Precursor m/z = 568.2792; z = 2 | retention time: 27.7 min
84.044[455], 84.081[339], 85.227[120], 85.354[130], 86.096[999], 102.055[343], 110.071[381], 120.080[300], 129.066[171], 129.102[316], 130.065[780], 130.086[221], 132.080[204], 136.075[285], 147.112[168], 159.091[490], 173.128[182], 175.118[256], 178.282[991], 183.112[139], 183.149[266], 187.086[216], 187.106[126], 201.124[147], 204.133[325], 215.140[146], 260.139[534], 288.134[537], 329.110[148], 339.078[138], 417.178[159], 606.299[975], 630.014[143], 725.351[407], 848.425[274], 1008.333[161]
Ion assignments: 175.118 -> y(1) +R, 606.299 -> y(6), 848.425 -> y(8) +EL, 288.134 -> b(2) +TW, 417.178 -> b(3) +E, 260.139 -> a(2), 84.044 -> imm(E-H2O), 86.096 -> imm(L/I), 102.055 -> imm(E), 136.075 -> imm(Y), 159.091 -> imm(W)
Potential peptides:
#1 TWELPGGYGR, 60%
#2 something else, 40%
Measured neutral mass: 1134.544 Da

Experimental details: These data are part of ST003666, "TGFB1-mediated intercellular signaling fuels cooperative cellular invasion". Sample species: Homo sapiens. Conditioned media from leader and follower cultures; label-free LC-MS/MS proteomics on Orbitrap Fusion Lumos, searched against human UniProtKB/Swiss-Prot. Sample details: material: conditioned medium; strain: follower subpopulation. For digestion, trypsin was used. Note that the data were acquired on Thermo Orbitrap Fusion Lumos Tribrid with HCD fragmentation.